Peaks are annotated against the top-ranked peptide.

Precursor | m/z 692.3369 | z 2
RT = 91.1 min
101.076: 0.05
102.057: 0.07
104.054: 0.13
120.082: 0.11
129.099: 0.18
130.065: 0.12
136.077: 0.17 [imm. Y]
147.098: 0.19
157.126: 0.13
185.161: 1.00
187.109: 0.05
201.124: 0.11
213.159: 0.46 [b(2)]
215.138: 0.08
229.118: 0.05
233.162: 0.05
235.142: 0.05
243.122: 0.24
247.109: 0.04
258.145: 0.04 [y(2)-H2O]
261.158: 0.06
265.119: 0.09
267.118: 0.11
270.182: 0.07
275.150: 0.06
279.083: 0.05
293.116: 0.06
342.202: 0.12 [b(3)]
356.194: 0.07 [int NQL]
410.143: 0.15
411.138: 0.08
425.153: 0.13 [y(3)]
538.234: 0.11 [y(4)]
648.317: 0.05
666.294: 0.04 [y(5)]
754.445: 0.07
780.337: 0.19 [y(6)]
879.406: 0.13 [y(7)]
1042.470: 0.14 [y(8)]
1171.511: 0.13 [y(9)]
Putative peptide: VLEYVNQLC[+45.9877]EK 0.99
Mods: methylthio (MMTS) blocking on C9
Precursor error: +1.3 ppm

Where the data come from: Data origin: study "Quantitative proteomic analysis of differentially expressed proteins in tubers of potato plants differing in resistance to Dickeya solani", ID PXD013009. The sample was sourced from Solanum tuberosum. The study compares tuber proteomes of potato cultivars and diploid Solanum hybrid clones that are highly resistant or susceptible to the soft-rot bacterium Dickeya solani. Tubers were wounded and inoculated with bacteria, mock-inoculated with water, or left intact, and sampled 8 hours later for label-free proteomics. Experimental condition: material: tuber tissue. Proteins were digested with trypsin. Which instrument? Q Exactive.